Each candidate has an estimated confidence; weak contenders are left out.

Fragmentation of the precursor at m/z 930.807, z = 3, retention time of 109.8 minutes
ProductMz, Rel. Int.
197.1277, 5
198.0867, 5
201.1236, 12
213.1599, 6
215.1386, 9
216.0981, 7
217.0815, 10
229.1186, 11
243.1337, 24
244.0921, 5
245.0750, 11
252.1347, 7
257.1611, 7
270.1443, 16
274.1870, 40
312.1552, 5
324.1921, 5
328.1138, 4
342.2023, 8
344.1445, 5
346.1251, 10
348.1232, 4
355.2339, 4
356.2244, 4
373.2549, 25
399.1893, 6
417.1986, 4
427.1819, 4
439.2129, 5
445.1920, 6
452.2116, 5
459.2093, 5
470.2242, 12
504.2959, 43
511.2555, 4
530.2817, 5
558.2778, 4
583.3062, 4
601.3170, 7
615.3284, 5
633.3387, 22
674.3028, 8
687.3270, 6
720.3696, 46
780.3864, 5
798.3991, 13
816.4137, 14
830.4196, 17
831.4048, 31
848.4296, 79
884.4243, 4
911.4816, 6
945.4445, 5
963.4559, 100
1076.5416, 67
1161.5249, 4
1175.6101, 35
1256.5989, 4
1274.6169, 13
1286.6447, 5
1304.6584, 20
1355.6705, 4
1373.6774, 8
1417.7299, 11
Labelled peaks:
197.1277 IT-H2O internal
198.0867 SQ-H2O internal
201.1236 b2
213.1599 VI internal
215.1386 IT internal
216.0981 SQ internal
217.0815 TD internal
229.1186 EV internal
243.1337 IE internal
244.0921 DQ internal
245.0750 DE internal
257.1611 y2-NH3
270.1443 b3-H2O
274.1870 y2
324.1921 EVI-H2O internal
328.1138 TDE-H2O internal
342.2023 EVI internal
344.1445 DEV internal
346.1251 TDE internal
348.1232 SEM internal
373.2549 y3
417.1986 SSIE internal
445.1920 TDEV internal
459.2093 ITDE internal
504.2959 y4
530.2817 b5
583.3062 b6-H2O
601.3170 b6
615.3284 y5-H2O
633.3387 y5
720.3696 y6
798.3991 b8-H2O
816.4137 b8
830.4196 y7-H2O
831.4048 y7-NH3
848.4296 y7
911.4816 b9-H2O
945.4445 y8-H2O
963.4559 y8
1076.5416 y9
1175.6101 y10
1256.5989 b12-H2O
1274.6169 b12
1286.6447 y11-H2O
1304.6584 y11
1355.6705 b13-H2O
1373.6774 b13
1417.7299 y12
First choice: ISSIEASQITDEVIEVLDQSEMVVR
Reliability: 98%
Chemical formula: C118H200N30O45S | Neutral mass: 2789.399 Da

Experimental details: Source organism: Priestia megaterium NBRC 15308 = ATCC 14581. Recorded for this sample: strain: NBRC 15308 (ATCC 14581). Peptides were generated by digestion with trypsin. Spectra from Q Exactive.